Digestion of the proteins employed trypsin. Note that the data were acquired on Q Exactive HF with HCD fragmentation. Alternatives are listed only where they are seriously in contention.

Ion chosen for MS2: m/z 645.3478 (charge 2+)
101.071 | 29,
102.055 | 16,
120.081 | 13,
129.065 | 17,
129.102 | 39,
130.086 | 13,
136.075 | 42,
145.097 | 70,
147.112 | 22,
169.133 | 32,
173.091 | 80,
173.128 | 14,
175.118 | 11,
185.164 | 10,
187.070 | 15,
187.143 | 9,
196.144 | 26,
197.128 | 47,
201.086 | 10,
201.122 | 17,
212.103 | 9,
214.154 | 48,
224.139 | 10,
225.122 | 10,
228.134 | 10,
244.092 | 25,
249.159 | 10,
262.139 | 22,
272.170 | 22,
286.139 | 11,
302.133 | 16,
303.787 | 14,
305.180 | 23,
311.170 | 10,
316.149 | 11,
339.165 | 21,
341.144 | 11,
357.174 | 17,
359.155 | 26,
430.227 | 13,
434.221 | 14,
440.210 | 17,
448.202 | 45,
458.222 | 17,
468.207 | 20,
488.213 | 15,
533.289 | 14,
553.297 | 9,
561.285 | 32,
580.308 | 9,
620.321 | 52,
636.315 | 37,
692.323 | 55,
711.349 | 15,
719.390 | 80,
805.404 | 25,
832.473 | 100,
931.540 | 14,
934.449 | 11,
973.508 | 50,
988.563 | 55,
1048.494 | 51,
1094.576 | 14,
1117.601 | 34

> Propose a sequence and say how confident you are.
{"TAEGVIVSVESAK": "secure, 99%"}

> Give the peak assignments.
147.112 y1; 305.180 y3; 434.221 y4; 533.289 y5; 620.321 y6; 719.390 y7; 832.473 y8; 931.540 y9; 988.563 y10; 1117.601 y11; 173.091 b2; 302.133 b3; 359.155 b4; 458.222 b5; 129.102 y1-H2O; 130.086 y1-NH3; 201.122 y2-NH3; 341.144 b4-H2O; 440.210 b5-H2O; 553.297 b6-H2O; 145.097 a2; 430.227 a5; 187.070 internal-EG; 201.086 internal-AE; 286.139 internal-EGV; 316.149 internal-SVE; 357.174 internal-AEGV; 102.055 imm. E

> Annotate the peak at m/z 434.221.
m/z 434.221 corresponds to y4, i.e. the last 4 residues (ESAK), charge 1+.

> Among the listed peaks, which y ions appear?
y1, y3, y4, y5, y6, y7, y8, y9, y10 and y11.